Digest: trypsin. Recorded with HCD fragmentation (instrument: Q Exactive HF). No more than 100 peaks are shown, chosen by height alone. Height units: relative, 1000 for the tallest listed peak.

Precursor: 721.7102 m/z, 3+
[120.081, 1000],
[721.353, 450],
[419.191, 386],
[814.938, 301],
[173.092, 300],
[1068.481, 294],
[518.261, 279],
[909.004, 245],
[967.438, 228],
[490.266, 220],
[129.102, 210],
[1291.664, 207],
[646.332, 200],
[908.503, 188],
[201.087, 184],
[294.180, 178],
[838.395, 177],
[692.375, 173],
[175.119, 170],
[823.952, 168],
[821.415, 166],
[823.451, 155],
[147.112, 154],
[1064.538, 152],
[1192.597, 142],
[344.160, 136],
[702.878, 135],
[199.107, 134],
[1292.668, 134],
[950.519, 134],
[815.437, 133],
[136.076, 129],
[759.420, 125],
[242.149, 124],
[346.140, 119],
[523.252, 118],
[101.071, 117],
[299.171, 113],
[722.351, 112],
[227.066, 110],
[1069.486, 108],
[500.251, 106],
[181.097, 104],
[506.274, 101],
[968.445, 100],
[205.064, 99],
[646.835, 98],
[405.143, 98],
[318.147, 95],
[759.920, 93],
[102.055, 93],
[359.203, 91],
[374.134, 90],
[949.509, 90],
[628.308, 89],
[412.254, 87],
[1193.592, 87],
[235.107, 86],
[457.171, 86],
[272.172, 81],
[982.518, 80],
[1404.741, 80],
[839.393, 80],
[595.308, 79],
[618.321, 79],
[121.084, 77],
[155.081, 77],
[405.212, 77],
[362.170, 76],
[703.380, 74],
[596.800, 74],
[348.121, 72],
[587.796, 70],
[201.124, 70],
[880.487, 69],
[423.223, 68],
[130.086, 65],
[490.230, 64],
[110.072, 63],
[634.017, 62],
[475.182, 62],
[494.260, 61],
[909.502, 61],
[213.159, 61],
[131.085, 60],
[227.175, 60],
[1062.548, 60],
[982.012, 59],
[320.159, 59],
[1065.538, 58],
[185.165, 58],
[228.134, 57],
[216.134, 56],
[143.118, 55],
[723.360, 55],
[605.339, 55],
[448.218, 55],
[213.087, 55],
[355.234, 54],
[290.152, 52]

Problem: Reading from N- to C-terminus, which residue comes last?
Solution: R, that is, arginine.

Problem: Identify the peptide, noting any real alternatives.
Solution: AEM[Oxidation]GIQLIVQDKESVFSPR [99%]

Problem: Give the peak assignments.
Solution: {"101.07": "imm Q", "102.06": "imm E", "120.08": "imm F", "121.08": "imm F isotope", "173.09": "a2", "175.12": "y1", "201.09": "b2", "272.17": "y2", "299.17": "int(GIQ)", "318.15": "int(M[Oxidation]GI)", "348.12": "b3", "355.23": "int(IQL)", "359.20": "y3", "405.14": "b4", "412.25": "int(GIQL)", "506.27": "y4", "587.80": "y10-H2O++", "596.80": "y10++", "605.34": "y5", "646.33": "y11++", "646.84": "y11++ isotope", "692.38": "y6", "702.88": "y12++", "703.38": "y12++ isotope", "759.42": "y13++", "759.92": "y13++ isotope", "814.94": "y14-NH3++", "815.44": "y14-NH3++ isotope", "821.42": "y7", "823.45": "y14++", "823.95": "y14++ isotope", "908.50": "y16++", "909.00": "y16++ isotope", "909.50": "y16++ 2nd isotope", "949.51": "y8", "982.01": "y17++", "982.52": "y17++ isotope", "1064.54": "y9", "1065.54": "y9 isotope", "1192.60": "y10", "1193.59": "y10 isotope", "1291.66": "y11", "1292.67": "y11 isotope", "1404.74": "y12"}

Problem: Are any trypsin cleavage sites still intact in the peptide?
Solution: The missed-cleavage count is 1, with no cut after K12.

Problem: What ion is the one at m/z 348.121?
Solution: The m/z 348.121 peak is b3, meaning the first 3 residues (AEM), charge 1+.